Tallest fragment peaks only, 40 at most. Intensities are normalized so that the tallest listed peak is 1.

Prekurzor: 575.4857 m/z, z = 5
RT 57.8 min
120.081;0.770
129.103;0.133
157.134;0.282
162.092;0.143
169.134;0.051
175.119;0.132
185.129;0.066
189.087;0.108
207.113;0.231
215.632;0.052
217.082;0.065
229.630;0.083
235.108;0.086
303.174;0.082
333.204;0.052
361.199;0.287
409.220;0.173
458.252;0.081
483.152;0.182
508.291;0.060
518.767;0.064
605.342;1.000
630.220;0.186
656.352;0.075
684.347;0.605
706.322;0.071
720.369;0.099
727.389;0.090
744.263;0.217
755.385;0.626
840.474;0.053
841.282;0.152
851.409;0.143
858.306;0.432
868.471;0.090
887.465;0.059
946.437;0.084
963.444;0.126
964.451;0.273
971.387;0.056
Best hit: FSEGEATLRMKLVMEDGKMDPVAYR, probable, 90%
Elemental formula: C124H201N33O39S3
Monoisotopic mass: 2872.3922 Da
Intensity explained: 38%
Species: Homo sapiens
Precursor neutral mass: 2872.392 Da
Residues whose order the peaks leave open: F1-S2, E3-V13, M14-D16, G17-K18, A23-Y24
Ion assignments:
605.342,y5
120.081,imm F
207.113,a2
409.220,y3
851.409,y7
175.119,y1
720.369,y6
235.108,b2
303.174,y5 2+
706.322,y12 2+
518.767,y9 2+
508.291,y4

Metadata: Source species: Homo sapiens. Enzyme used for proteolysis: trypsin. Method used for fragmentation: HCD.